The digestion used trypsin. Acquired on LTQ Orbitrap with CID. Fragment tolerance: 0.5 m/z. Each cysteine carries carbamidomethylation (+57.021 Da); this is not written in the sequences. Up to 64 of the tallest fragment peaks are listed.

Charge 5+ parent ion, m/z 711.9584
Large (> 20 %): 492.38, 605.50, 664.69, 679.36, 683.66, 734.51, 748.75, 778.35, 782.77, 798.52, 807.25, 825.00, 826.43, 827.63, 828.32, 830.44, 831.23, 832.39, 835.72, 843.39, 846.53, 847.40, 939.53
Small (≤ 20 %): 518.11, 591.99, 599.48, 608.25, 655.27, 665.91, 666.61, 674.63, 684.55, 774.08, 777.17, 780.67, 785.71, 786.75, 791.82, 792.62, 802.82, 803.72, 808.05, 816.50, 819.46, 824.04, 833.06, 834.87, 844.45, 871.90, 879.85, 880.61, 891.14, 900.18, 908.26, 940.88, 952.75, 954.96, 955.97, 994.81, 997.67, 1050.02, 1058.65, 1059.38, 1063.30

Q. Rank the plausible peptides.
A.
* ACVVHGSDLKDMTSEQLDEILKNHTEIVFAR - 0.99

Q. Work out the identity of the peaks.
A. 826.43 (b8); 748.75 (y19^3+); 734.51 (y6); 939.53 (b9); 605.50 (y5); 492.38 (y4); 785.71 (y13^2+); 591.99 (b11^2+); 1058.65 (b19^2+)

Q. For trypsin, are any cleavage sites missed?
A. The sequence shows 2: after K10 and K22.

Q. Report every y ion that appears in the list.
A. y4, y5, y6, y13 and y19.

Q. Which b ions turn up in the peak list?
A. b8, b9, b11 and b19.